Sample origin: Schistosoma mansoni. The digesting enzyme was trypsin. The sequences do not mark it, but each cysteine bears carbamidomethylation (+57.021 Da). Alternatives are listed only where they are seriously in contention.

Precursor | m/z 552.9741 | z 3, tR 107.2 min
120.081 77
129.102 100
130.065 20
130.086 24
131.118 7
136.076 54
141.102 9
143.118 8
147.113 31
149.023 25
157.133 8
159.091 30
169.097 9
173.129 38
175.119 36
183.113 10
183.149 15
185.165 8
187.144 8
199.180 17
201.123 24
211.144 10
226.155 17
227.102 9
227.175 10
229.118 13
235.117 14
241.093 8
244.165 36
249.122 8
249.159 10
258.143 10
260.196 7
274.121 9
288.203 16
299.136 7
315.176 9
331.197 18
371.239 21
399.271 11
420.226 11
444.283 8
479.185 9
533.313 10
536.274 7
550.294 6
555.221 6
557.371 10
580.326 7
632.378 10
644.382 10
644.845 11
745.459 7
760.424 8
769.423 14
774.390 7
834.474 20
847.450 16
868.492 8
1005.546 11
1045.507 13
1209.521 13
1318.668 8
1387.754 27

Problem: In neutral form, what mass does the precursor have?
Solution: By the relation M = (m/z − 1.00728) × 3, M is 1655.900 Da.

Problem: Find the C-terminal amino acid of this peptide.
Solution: Lysine, symbol K.

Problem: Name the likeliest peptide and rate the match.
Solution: LPKPSNWGGYILSPK
Match probability: 99%

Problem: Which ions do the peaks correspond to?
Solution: y1-18 (129.102); y1-17 (130.086); imm. Y (136.076); y1 (147.113); imm. W (159.091); a2 (183.149); b2 (211.144); y2-18 (226.155); y2 (244.165); internal PSN (299.136); y3 (331.197); y4 (444.283); y5 (557.371); y7-17 (760.424); y8 (834.474); y12 (1318.668)

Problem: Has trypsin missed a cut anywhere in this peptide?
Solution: None were missed.

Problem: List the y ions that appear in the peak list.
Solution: y1, y2, y3, y4, y5, y8 and y12.

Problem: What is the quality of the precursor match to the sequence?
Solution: The m/z calculates to 552.9751, so the error is -1.8 ppm.

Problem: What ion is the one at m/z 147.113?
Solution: m/z 147.113 = y1; the last residue (K), charge 1+.